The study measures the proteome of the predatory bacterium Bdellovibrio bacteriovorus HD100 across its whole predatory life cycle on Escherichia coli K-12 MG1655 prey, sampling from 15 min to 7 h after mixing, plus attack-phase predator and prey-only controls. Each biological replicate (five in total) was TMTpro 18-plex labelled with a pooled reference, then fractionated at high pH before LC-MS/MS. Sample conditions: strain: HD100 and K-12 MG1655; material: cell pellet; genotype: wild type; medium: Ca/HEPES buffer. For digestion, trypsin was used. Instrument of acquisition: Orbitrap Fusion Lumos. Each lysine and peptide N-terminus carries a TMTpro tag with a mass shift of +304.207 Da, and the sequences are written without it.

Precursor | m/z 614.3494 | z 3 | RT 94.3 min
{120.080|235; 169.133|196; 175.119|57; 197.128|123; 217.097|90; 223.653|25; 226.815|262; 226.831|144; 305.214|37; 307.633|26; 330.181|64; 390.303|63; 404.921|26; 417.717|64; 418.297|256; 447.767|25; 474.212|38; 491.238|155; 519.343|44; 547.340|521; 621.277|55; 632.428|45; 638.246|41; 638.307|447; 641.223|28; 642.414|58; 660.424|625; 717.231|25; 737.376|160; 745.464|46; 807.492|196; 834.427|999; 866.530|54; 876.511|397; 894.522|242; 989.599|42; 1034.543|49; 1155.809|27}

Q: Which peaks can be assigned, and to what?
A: y1 +R 175.119, y5 491.238, y6 +F 638.307, y7 +V 737.376, y8 +P 834.427, y8^2 417.717, y10 +SI 1034.543, b1 +I 418.297, b2 +E 547.340, b3 +L 660.424, b4 +F 807.492, b5 +S 894.522, y5-NH3 474.212, y6-NH3 621.277, b3-H2O 642.414, b5-H2O 876.511, b6-H2O 989.599, a1 390.303, a2 519.343, a3 632.428, a5 866.530, internal PV-CO 169.133, internal PV 197.128, immonium F 120.080, cleaved tag 305.214

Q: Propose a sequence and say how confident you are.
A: IELFSIPVFGAGMR, probability 0.99

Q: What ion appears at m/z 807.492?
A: m/z 807.492 is identified as b4, representing the first 4 residues (IELF), charge 1+.

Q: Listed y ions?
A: y1, y5, y6, y7, y8 and y10.

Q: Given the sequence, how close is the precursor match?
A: Calculated m/z: 614.3487; error: +1.2 ppm.